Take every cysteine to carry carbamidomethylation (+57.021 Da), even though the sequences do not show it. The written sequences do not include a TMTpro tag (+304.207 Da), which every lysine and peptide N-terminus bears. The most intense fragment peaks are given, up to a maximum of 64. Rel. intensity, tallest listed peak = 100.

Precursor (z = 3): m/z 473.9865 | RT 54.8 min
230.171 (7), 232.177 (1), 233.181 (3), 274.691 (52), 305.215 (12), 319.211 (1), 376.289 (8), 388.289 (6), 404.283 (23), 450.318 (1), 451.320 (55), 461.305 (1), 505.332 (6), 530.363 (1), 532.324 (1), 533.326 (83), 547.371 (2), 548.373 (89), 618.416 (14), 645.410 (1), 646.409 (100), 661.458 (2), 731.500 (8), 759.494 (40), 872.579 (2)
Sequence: VELLLPK (tentative, 50%); alternatively VEILIPK (tentative, 50%)
The I/L forms fit the peaks equally well.
Measured neutral mass: 1418.938 Da
Annotated peaks, assuming the first:
* 646.409 = b3
* 548.373 = y2
* 533.326 = b2
* 451.320 = y1
* 274.691 = y2++
* 759.494 = b4
* 404.283 = b1
* 618.416 = a3
* 305.215 = tag ion
* 376.289 = a1
* 731.500 = a4
* 505.332 = a2
* 661.458 = y3
* 872.579 = b5
* 530.363 = y2-H2O

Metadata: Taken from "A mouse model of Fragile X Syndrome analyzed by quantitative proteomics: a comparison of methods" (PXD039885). The sample is from Mus musculus. Sample details: material: cerebellum; tmt mix: wild type and Fmr1 knockout. The digestion used trypsin. Precursors were fragmented using HCD; instrument: Orbitrap Eclipse.